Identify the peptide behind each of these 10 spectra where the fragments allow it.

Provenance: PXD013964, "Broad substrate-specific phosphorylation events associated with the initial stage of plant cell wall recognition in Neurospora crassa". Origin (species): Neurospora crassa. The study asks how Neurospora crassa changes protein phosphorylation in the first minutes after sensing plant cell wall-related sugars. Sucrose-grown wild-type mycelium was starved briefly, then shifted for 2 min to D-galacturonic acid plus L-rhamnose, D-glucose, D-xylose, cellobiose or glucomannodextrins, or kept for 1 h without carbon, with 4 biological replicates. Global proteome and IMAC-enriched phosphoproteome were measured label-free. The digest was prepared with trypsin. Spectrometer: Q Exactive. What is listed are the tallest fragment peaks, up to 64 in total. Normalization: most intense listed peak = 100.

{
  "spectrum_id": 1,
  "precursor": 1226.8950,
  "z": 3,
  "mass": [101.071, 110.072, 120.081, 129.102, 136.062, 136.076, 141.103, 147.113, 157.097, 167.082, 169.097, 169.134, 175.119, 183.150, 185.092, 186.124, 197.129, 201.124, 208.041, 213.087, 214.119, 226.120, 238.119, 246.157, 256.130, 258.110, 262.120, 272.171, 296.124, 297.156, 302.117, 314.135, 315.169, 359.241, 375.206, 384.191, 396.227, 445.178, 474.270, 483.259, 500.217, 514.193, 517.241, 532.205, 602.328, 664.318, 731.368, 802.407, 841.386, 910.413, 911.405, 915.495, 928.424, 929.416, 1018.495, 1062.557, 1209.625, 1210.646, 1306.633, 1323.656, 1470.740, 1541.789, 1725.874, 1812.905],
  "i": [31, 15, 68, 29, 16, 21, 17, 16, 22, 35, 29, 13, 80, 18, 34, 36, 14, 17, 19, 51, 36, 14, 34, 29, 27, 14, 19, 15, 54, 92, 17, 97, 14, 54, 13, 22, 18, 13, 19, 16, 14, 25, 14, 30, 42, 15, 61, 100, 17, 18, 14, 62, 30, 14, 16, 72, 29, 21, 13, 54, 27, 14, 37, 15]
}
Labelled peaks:
  175.119 y1 +R
  246.157 y2 +A
  359.241 y3 +L
  474.270 y4 +D
  602.328 y5 +Q
  731.368 y6 +E
  802.407 y7 +A
  915.495 y8 +L
  1062.557 y9 +F
  1209.625 y10 +F
  1323.656 y11 +N
  1470.740 y12 +F
  1541.789 y13 +A
  1725.874 y15 +PS
  1812.905 y16 +S
  214.119 b2 +NV
  315.169 b3 +T
  1306.633 y11-NH3
  297.156 b3-H2O
  841.386 b8-H3PO4
  928.424 b9-H3PO4
  186.124 a2
  141.103 int(PA-CO)
  157.097 int(SP-CO)
  167.082 int(SP-H2O)
  169.097 int(PA)
  169.134 int(VP-CO)
  185.092 int(SP)
  197.129 int(VP)
  201.124 int(VT)
  213.087 int(PD)
  238.119 int(SPA-H2O)
  256.130 int(SPA)
  258.110 int(EQ)
  262.120 int(FN)
  296.124 int(PDT-H2O)
  314.135 int(PDT)
  384.191 int(QSPA)
  396.227 int(PAQV)
  445.178 int(PDTM)
  517.241 int(PSAFN)
  532.205 int(PDTMS)
  101.071 immonium Q
  120.081 immonium F
Shortlist:
#1 NVTMS[+79.9663]PTQSPAQVPDTMSPSAFNFFLAEQDLAR as its M+1 isotope (60%)
#2 NVTMSPTQS[+79.9663]PAQVPDTMSPSAFNFFLAEQDLAR as its M+1 isotope (20%)
#3 NVTMSPTQSPAQVPDTMS[+79.9663]PSAFNFFLAEQDLAR as its M+1 isotope (10%)
#4 NVTMSPT[+79.9663]QSPAQVPDTMSPSAFNFFLAEQDLAR as its M+1 isotope (5%)
Measured neutral mass: 3677.663 Da (M+1 peak)

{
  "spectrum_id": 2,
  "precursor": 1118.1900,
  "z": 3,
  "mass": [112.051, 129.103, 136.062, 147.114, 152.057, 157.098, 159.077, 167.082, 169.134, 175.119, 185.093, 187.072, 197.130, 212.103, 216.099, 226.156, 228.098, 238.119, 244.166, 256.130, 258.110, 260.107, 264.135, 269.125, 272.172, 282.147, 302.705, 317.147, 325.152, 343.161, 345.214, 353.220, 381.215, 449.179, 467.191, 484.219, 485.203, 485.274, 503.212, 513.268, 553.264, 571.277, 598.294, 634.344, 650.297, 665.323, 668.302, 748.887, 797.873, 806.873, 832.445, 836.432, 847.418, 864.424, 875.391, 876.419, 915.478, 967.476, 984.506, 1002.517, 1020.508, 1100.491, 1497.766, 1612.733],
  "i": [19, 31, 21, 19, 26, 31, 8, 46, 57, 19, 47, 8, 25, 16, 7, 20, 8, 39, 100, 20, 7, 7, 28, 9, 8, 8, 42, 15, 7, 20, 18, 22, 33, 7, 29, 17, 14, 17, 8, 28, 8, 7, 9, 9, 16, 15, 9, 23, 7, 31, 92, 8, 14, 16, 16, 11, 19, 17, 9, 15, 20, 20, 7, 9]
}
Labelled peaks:
  147.114 y1 +K
  244.166 y2 +P
  345.214 y3 +T
  634.344 y6 +STT
  832.445 y8 +PT
  1100.491 y10 +ST[+79.9663]
  1612.733 y16
  806.873 y16++
  875.391 b9
  129.103 y1-H2O
  226.156 y2-H2O
  915.478 y9-H3PO4
  1002.517 y10-H3PO4
  797.873 y16-H2O++
  847.418 y17-H2O++
  598.294 b7-H2O
  216.099 int(SGA)
  238.119 int(APS-H2O)
  256.130 int(APS)
  258.110 int(AGE)
  264.135 int(PSP-H2O)
  269.125 int(PNG)
  282.147 int(PSP)
  317.147 int(SSAA)
  343.161 int(PSAS)
  381.215 int(PSPV)
  484.219 int(PNGSGA)
  513.268 int(PSASGL)
Shortlist:
#1 LSSAAGEMQPNGSGAPSPVPSASGLST[+79.9663]PTSTTTPK as its M+2 isotope (80%)
#2 LSSAAGEMQPNGSGAPSPVPSASGLS[+79.9663]TPTSTTTPK as its M+2 isotope (5%)
Measured neutral mass: 3351.548 Da (M+2 peak)

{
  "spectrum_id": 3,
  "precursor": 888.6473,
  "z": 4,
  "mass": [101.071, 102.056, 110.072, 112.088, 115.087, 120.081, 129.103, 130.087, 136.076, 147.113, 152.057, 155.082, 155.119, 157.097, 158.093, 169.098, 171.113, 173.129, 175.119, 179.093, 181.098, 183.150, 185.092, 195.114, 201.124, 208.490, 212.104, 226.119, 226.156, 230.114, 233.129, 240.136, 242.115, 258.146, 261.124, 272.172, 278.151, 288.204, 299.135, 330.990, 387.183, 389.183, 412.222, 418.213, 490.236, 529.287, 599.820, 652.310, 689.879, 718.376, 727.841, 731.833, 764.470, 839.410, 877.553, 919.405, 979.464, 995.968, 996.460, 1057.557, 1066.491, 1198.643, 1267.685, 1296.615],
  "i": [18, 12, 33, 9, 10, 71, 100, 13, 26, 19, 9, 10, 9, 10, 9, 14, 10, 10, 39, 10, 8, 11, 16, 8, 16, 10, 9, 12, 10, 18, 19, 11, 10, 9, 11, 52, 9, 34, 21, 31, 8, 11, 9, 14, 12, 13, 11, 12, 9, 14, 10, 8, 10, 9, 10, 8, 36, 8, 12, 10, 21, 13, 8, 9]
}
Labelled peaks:
  175.119 y1 +R
  272.172 y2 +P
  652.310 y5 +HNE
  261.124 y6+++ +E
  979.464 y8 +PT
  490.236 y8++
  1066.491 y9 +S
  727.841 y12++ +PYQ
  995.968 y18++
  418.213 b4
  158.093 y1-NH3
  731.833 b15-H3PO4++
  919.405 b18-H2O++
  212.104 int(ASA-H2O)
  230.114 int(ASA)
  242.115 int(PGS)
  389.183 int(PYQ)
  101.071 immonium Q
  102.056 immonium E
  110.072 immonium H
  112.088 immonium R-NH3
  136.076 immonium Y
Shortlist:
#1 KSMAPSMASASGMRS[+79.9663]PPTPGSPYQSPTEHNEPR as its M+1 isotope (35%)
#2 KSMAPS[+79.9663]MASASGMRSPPTPGSPYQSPTEHNEPR as its M+1 isotope (25%)
#3 KSMAPSMAS[+79.9663]ASGMRSPPTPGSPYQSPTEHNEPR as its M+1 isotope (15%)
#4 KSMAPSMASAS[+79.9663]GMRSPPTPGSPYQSPTEHNEPR as its M+1 isotope (10%)
Measured neutral mass: 3550.560 Da (M+1 peak)

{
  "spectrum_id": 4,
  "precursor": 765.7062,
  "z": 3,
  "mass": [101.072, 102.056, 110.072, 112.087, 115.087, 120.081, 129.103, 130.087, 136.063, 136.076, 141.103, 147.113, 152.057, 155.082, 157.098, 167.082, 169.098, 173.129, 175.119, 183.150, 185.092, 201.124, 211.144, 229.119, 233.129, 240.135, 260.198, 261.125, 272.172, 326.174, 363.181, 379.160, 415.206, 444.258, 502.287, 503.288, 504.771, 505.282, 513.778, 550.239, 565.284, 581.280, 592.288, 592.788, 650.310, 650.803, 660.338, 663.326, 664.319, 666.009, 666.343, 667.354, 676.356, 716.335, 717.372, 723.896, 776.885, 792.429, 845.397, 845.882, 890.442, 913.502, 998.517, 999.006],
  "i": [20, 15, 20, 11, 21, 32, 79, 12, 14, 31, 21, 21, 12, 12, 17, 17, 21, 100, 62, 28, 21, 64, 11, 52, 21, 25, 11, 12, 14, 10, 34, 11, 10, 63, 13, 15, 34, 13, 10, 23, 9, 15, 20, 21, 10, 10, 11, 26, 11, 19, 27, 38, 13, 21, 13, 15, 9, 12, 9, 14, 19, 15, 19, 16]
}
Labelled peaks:
  175.119 y1 +R
  444.258 y4 +PTA
  716.335 y12++
  201.124 b2 +TV
  504.771 y9-H3PO4++
  667.354 y12-H3PO4++
  723.896 y13-H3PO4++
  792.429 y14-H3PO4++
  998.517 y18-H3PO4++
  173.129 a2
  550.239 int(PSNNH)
  110.072 immonium H
  112.087 immonium R-NH3
Shortlist:
#1 TVPSNNHLPIDNRPNT[+79.9663]PTAR as its M+1 isotope (70%)
Measured neutral mass: 2294.097 Da (M+1 peak)

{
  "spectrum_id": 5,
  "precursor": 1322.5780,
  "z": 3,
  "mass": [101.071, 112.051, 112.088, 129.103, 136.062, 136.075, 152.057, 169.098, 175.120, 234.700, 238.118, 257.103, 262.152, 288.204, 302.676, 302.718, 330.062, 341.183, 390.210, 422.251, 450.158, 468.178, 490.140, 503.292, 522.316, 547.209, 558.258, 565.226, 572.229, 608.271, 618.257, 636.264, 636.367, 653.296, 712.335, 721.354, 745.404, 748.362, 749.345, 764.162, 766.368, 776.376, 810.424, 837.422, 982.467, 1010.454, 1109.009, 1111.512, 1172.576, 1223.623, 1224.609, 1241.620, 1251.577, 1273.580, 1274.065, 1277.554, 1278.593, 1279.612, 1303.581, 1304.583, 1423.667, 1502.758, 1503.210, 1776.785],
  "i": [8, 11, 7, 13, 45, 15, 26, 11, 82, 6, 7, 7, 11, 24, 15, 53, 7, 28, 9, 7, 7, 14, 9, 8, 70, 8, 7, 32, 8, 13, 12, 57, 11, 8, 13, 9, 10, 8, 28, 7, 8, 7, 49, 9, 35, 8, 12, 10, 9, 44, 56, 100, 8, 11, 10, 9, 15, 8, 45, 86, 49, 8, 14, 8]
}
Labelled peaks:
  175.120 y1 +R
  288.204 y2 +I
  522.316 y4 +PH
  636.367 y5 +N
  810.424 y7 +SS
  982.467 y9 +GD
  1111.512 y10 +E
  1423.667 y13 +PSQ
  712.335 y13++
  1776.785 y17-H2O
  1172.576 y23-H3PO4++
  1278.593 y25-H3PO4++
  653.296 b7-H3PO4
  766.368 b8-H3PO4
  837.422 b9-H3PO4
  101.071 a1
  341.183 int(PDK)
  112.088 immonium R-NH3
Shortlist:
#1 QGTES[+79.9663]PALATSSTPDKPAS[+79.9663]LAAGNEPSQEGDSSNPHIR as its M+1 isotope (50%)
#2 QGTES[+79.9663]PALATSST[+79.9663]PDKPASLAAGNEPSQEGDSSNPHIR as its M+1 isotope (5%)
#3 QGTESPALATSST[+79.9663]PDKPAS[+79.9663]LAAGNEPSQEGDSSNPHIR as its M+1 isotope (5%)
#4 QGT[+79.9663]ESPALATSSTPDKPAS[+79.9663]LAAGNEPSQEGDSSNPHIR as its M+1 isotope (5%)
Measured neutral mass: 3964.712 Da (M+1 peak)

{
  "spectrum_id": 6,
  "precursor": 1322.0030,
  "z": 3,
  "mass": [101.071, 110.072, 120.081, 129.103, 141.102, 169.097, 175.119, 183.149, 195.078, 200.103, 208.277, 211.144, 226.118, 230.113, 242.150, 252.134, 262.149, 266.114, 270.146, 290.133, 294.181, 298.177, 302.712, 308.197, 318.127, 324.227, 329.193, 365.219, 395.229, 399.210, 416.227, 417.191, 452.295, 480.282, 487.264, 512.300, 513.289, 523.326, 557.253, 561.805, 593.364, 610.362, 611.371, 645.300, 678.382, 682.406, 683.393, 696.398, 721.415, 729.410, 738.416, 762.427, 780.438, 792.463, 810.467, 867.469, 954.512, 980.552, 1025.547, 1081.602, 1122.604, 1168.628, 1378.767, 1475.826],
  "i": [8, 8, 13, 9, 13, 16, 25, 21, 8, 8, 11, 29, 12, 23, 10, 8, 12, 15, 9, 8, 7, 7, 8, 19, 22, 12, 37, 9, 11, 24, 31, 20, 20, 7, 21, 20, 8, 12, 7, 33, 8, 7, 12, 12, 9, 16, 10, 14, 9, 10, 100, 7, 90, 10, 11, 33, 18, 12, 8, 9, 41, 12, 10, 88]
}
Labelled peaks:
  175.119 y1 +R
  329.193 y3 +PG
  416.227 y4 +S
  487.264 y5 +A
  780.438 y8 +PPV
  867.469 y9 +S
  980.552 y10 +L
  1081.602 y11 +T
  1168.628 y12 +S
  1378.767 y14 +PL
  1475.826 y15 +P
  738.416 y15++
  318.127 b2 +MW
  417.191 b3 +V
  645.300 b5 +VE
  200.103 y4-NH3++
  762.427 y8-H2O
  729.410 y15-H2O++
  290.133 a2
  141.102 int(AP-CO)
  169.097 int(AP)
  183.149 int(PL-CO)
  211.144 int(PL)
  242.150 int(LQ)
  252.134 int(PAT-H2O)
  270.146 int(PAT)
  294.181 int(PPV)
  298.177 int(SLP)
  308.197 int(LPP)
  324.227 int(PLL)
  365.219 int(PPVA)
  395.229 int(SLPP)
  480.282 int(PATPL)
  523.326 int(PLLQA)
  593.364 int(PATPLL)
  101.071 immonium Q
Shortlist:
#1 MWVVESAS[+79.9663]PSPSAPATPLLQASSLPPLSTLSPPVASPGR as its M+1 isotope (55%)
#2 MWVVESASPS[+79.9663]PSAPATPLLQASSLPPLSTLSPPVASPGR as its M+1 isotope (15%)
#3 MWVVES[+79.9663]ASPSPSAPATPLLQASSLPPLSTLSPPVASPGR as its M+1 isotope (5%)
Measured neutral mass: 3962.987 Da (M+1 peak)

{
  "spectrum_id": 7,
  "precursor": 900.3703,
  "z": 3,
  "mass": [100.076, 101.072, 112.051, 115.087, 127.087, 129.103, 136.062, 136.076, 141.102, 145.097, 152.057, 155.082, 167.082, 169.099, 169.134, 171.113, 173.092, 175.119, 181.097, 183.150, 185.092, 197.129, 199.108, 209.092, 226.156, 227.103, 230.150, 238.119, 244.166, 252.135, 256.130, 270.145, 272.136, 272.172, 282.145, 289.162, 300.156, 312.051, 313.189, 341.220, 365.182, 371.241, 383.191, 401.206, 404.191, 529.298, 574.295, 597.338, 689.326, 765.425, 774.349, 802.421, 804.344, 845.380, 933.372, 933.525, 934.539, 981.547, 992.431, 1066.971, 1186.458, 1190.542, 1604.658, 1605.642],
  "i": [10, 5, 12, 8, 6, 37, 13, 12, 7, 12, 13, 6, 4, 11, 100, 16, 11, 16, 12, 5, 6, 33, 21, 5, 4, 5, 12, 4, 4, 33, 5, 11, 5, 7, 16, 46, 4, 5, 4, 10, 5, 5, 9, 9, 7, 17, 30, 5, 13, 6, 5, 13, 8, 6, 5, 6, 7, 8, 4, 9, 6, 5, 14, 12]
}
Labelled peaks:
  175.119 y1 +R
  289.162 y2 +N
  404.191 y3 +D
  574.295 y5 +GI
  689.326 y6 +D
  804.344 y7 +D
  173.092 b2 +AT
  270.145 b3 +P
  272.136 y2-NH3
  155.082 b2-H2O
  252.135 b3-H2O
  145.097 a2
  238.119 int(PAS-H2O)
  256.130 int(PAS)
  282.145 int(PTT-H2O)
  300.156 int(PTT)
  401.206 int(PTTT)
  529.298 int(PTTTK)
  136.076 immonium Y
Shortlist:
#1 ATPVPTTTKPASYS[+79.9663]S[+79.9663]DEDDGIDNR as its M+2 isotope (20%)
#2 ATPVPTTTKPAS[+79.9663]YSS[+79.9663]DEDDGIDNR as its M+2 isotope (15%)
#3 ATPVPTTTKPAS[+79.9663]YS[+79.9663]SDEDDGIDNR as its M+2 isotope (10%)
#4 ATPVPTTTKPASY[+79.9663]SS[+79.9663]DEDDGIDNR as its M+2 isotope (5%)
Measured neutral mass: 2698.089 Da (M+2 peak)

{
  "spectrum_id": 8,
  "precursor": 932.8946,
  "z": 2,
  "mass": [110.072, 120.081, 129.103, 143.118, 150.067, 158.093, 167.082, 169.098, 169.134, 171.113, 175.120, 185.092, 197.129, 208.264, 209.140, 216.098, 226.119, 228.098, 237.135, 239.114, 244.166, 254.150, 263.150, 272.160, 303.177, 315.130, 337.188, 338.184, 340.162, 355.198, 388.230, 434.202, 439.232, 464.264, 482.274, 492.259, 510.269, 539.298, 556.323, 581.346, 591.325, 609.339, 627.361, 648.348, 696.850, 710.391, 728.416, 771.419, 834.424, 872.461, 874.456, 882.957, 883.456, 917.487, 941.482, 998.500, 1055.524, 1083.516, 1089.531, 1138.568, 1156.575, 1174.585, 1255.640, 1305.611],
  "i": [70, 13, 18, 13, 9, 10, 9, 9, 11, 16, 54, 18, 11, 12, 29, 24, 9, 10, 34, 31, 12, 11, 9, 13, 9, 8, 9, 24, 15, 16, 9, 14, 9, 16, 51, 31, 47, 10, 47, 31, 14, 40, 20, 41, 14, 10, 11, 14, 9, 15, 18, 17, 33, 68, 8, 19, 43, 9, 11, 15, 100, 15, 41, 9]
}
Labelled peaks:
  175.120 y1 +R
  303.177 y2 +Q
  648.348 y5 +PTF
  917.487 y8 +PTA
  1089.531 y10 +GD
  1305.611 y12 +SE
  158.093 y1-NH3
  228.098 b3-H2O
  315.130 b4-H3PO4
  120.081 immonium F
Shortlist:
#1 SSAS[+79.9663]FSEGDPTAPTFQR (50%)
#2 S[+79.9663]SASFSEGDPTAPTFQR (35%)
#3 SS[+79.9663]ASFSEGDPTAPTFQR (5%)
Measured neutral mass: 1863.775 Da

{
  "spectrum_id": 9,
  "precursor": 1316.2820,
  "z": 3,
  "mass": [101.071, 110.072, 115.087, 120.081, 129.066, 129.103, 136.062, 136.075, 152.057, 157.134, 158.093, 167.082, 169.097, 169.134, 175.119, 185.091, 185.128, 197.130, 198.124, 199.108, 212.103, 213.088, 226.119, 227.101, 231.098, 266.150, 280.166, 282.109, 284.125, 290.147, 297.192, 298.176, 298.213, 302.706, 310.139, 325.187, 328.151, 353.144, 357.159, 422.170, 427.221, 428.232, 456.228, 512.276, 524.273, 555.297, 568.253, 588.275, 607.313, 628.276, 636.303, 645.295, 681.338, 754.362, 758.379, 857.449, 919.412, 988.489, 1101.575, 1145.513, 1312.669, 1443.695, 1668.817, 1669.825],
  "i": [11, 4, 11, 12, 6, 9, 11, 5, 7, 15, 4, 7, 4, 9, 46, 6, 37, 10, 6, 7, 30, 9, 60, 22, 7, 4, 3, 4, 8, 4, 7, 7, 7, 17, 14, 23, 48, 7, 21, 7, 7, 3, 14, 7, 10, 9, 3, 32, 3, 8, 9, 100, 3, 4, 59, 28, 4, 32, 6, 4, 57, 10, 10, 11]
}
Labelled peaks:
  175.119 y1 +R
  290.147 y2 +D
  588.275 y5 +PSN
  645.295 y6 +G
  758.379 y7 +L
  857.449 y8 +V
  988.489 y9 +M
  1101.575 y10 +I
  1312.669 y12 +PN
  1668.817 y15 +PQM
  185.128 b2 +AI
  298.213 b3 +I
  158.093 y1-NH3
  157.134 a2
  167.082 int(SP-H2O)
  169.134 int(PV-CO)
  185.091 int(SP)
  197.130 int(PV)
  198.124 int(PQ-CO)
  199.108 int(TP)
  212.103 int(PN)
  213.088 int(PD)
  226.119 int(PQ)
  227.101 int(PE)
  231.098 int(TE)
  280.166 int(PVT-H2O)
  284.125 int(PDA)
  298.176 int(PVT)
  325.187 int(PNI)
  357.159 int(PQM)
  427.221 int(PVTE)
  456.228 int(MPNI)
  555.297 int(PNIMV)
  568.253 int(PQMPN)
  681.338 int(PQMPNI)
  101.071 immonium Q
  120.081 immonium F
  1669.825 y15 iso1
Shortlist:
#1 AIIPET[+79.9663]PVTEFEDTPVSPDASPQMPNIMVLGPSNDR as its M+2 isotope (50%)
#2 AIIPETPVTEFEDTPVSPDAS[+79.9663]PQMPNIMVLGPSNDR as its M+2 isotope (15%)
#3 AIIPETPVTEFEDT[+79.9663]PVSPDASPQMPNIMVLGPSNDR as its M+2 isotope (10%)
#4 AIIPETPVTEFEDTPVS[+79.9663]PDASPQMPNIMVLGPSNDR as its M+2 isotope (10%)
Measured neutral mass: 3945.824 Da (M+2 peak)

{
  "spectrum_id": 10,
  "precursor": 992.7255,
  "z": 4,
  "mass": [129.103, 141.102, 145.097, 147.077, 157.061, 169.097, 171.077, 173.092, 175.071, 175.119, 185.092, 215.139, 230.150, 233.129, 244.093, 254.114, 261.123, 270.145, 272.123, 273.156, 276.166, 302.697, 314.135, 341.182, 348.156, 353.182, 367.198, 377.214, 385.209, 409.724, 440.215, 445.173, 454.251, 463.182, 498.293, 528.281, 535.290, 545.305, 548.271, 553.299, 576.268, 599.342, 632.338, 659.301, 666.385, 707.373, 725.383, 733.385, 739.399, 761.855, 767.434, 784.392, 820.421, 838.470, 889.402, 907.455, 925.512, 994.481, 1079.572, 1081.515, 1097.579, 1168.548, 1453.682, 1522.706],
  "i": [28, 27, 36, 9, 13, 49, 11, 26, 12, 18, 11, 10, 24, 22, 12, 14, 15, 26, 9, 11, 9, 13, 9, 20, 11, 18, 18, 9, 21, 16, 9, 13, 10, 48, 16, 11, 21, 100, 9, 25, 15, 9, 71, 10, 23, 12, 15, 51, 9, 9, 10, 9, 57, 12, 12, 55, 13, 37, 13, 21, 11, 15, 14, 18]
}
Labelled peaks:
  175.119 y1 +R
  276.166 y2 +T
  377.214 y3 +T
  545.305 y5 +PA
  273.156 y5++
  632.338 y6 +S
  733.385 y7 +T
  367.198 y7++
  820.421 y8 +S
  907.455 y9 +S
  994.481 y10 +S
  1081.515 y11 +S
  1168.548 y12 +S
  1453.682 y15 +PTS
  173.092 b2 +TA
  270.145 b3 +P
  341.182 b4 +A
  725.383 b8
  838.470 b9 +I
  1097.579 b12 +TSA
  528.281 y5-NH3
  576.268 y12-NH3++
  1522.706 y16-H3PO4
  761.855 y16-H3PO4++
  707.373 b8-H2O
  1079.572 b12-H2O
  145.097 a2
  141.102 int(AP-CO)
  147.077 int(SS-CO)
  157.061 int(SS-H2O)
  169.097 int(AP)
  175.071 int(SS)
  185.092 int(PS)
  215.139 int(IT)
  230.150 int(TK)
  233.129 int(PY-CO)
  254.114 int(PSS-H2O)
  261.123 int(PY)
  272.123 int(PSS)
  348.156 int(PYS)
  353.182 int(PAPS)
  385.209 int(PSSI)
  440.215 int(PAPSS)
  463.182 int(PYSD)
  498.293 int(PSSII)
  553.299 int(PAPSSI)
  599.342 int(PSSIIT)
Shortlist:
#1 TAPAPSSIITSAPYSDLTETLTKS[+79.9663]PTSSSSSSTSPATTR as its M+2 isotope (85%)
Modified residues: phosphorylation on S24
Measured neutral mass: 3966.873 Da (M+2 peak)
Order not shown by the fragments: T1-A2, P5-I8, T10-A12, P13-S24, P25-S27, P35-A36